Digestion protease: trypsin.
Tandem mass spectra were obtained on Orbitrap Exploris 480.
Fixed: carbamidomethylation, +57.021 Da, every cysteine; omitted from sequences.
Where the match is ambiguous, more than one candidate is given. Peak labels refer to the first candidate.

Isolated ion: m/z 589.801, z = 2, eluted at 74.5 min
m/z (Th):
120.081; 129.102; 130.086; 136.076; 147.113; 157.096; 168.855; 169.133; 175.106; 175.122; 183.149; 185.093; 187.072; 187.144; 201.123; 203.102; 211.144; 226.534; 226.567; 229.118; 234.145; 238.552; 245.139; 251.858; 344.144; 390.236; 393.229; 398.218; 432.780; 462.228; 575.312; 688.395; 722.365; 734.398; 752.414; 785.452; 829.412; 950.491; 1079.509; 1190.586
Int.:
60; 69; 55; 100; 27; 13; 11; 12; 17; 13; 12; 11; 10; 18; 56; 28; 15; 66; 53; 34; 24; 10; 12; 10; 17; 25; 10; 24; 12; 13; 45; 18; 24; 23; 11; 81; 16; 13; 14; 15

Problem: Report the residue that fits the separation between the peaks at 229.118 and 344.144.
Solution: Here the gap is 115.026, a match for aspartate (D) with its residue mass of 115.027.

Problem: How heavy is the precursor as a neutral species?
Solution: By the relation M = (m/z − 1.00728) × 2, M is 1177.587 Da.

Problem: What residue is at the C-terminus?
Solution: It is lysine (K).

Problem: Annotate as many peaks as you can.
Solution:
147.113  y1
575.312  y5
722.365  y6
950.491  y8
1079.509  y9
229.118  b2
344.144  b3
129.102  y1-H2O
130.086  y1-NH3
201.123  a2
120.081  imm. F

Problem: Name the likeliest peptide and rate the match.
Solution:
1. VEDIFADLEK	99%

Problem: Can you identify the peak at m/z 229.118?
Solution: m/z 229.118 corresponds to b2, i.e. the first 2 residues (VE), charge 1+.

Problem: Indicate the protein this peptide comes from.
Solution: 3-hydroxyisobutyryl-CoA hydrolase (FOMPIDRAFT_126076, S8FBQ0, Fomitopsis schrenkii), residues 251 to 260.

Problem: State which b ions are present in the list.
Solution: b2 and b3.